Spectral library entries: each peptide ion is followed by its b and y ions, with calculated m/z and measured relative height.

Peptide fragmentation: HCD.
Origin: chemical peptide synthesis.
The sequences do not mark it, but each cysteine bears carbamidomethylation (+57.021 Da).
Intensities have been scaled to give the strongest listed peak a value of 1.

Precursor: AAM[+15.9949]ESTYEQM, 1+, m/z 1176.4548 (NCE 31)
  419.159=1.000 [b4]
  290.117=0.623 [b3]
  278.117=0.304 [y2]
  506.192=0.232 [b5]
  607.239=0.161 [b6]
  770.303=0.140 [b7]
  407.159=0.132 [y3]
  899.345=0.111 [b8]
  150.058=0.071 [y1]
  671.271=0.071 [y5]

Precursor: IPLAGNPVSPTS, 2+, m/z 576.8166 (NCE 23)
  304.150=1.000 [y3]
  849.483=0.690 [b9]
  762.451=0.542 [b8]
  391.182=0.352 [y4]
  566.330=0.175 [b6]
  587.304=0.094 [y6]
  1047.583=0.058 [b11]
  207.098=0.042 [y2]
  106.050=0.029 [y1]
  211.144=0.025 [b2]
  452.287=0.015 [b5]

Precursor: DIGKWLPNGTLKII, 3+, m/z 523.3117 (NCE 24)
  670.408=1.000 [y12(2+)]
  428.269=0.375 [y8(2+)]
  713.398=0.294 [b6]
  229.118=0.214 [b2]
  644.434=0.121 [y6]
  132.102=0.101 [y1]
  855.530=0.090 [y8]
  758.477=0.076 [y7]
  245.186=0.068 [y2]
  718.917=0.064 [b13(2+)]
  486.365=0.055 [y4]
  600.314=0.054 [b5]
  405.729=0.038 [b7(2+)]
  373.281=0.029 [y3]
  414.235=0.027 [b4]
  587.413=0.027 [y5]
  641.898=0.026 [y11(2+)]
  1154.693=0.018 [y10]
  491.261=0.015 [b9(2+)]
  462.751=0.015 [b8(2+)]

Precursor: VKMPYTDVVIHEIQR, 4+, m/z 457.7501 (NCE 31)
  682.363=1.000 [y5]
  341.685=0.840 [y5(2+)]
  447.761=0.578 [y7(2+)]
  795.447=0.572 [y6]
  554.809=0.571 [y9(2+)]
  545.304=0.561 [y4]
  605.333=0.514 [y10(2+)]
  497.296=0.472 [y8(2+)]
  398.227=0.454 [y6(2+)]
  175.119=0.281 [y1]
  735.391=0.247 [y12(2+)]
  894.516=0.229 [y7]
  416.262=0.188 [y3]
  359.211=0.174 [b3]
  228.171=0.134 [b2]
  490.596=0.123 [y12(3+)]
  456.264=0.109 [b4]
  619.327=0.097 [b5]
  303.178=0.085 [y2]
  686.865=0.074 [y11(2+)]
  835.402=0.056 [b7]
  642.344=0.052 [b11(2+)]
  720.375=0.034 [b6]
  576.975=0.034 [y14(3+)]
  993.584=0.027 [y8]
  800.911=0.027 [y13(2+)]

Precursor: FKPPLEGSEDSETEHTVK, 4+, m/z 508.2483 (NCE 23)
  659.792=1.000 [y12(2+)]
  585.607=0.925 [y16(3+)]
  724.313=0.582 [y13(2+)]
  276.171=0.325 [b2]
  628.306=0.318 [y17(3+)]
  523.243=0.281 [y9(2+)]
  356.705=0.265 [b6(2+)]
  587.765=0.241 [y10(2+)]
  631.281=0.240 [y11(2+)]
  465.730=0.185 [y8(2+)]
  470.276=0.134 [b4]
  421.190=0.124 [y11(3+)]
  583.360=0.120 [b5]
  714.378=0.113 [y6]
  440.197=0.080 [y12(3+)]
  613.330=0.077 [y5]
  292.184=0.072 [b5(2+)]
  712.403=0.071 [b6]
  843.421=0.063 [y7]
  484.288=0.063 [y4]
  147.113=0.058 [y1]
  357.693=0.035 [y6(2+)]
  385.216=0.033 [b7(2+)]
  930.453=0.029 [y8]
  347.229=0.029 [y3]
  483.211=0.026 [y13(3+)]
  235.642=0.026 [b4(2+)]
  428.732=0.023 [b8(2+)]
  780.855=0.023 [y14(2+)]
  1045.480=0.022 [y9]